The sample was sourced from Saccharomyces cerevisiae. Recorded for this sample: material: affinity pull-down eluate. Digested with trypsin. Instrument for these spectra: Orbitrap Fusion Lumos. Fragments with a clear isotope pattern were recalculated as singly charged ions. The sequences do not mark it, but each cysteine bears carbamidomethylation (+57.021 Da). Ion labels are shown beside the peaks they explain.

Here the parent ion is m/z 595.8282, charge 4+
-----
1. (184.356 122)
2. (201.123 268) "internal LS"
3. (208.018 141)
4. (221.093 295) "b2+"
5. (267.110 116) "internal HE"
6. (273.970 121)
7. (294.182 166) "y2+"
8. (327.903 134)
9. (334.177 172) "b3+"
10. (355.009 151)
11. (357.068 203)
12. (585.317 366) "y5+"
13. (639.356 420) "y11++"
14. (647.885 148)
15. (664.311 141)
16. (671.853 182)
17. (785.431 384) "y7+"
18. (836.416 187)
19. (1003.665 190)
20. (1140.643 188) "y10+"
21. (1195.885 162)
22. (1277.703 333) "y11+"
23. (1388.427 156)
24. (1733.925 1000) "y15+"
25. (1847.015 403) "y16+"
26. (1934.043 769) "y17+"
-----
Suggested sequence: YGILSIDDLIHEIITVGPHFK
P(correct): 99%
Formula: C112H174N26O31
Cleavages seen: 10 of 20
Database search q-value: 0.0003
Observed mass: 2379.284 Da
Order not shown by the fragments: Y1-G2, D7-I10, E12-I14, T15-V16, G17-H19, F20-K21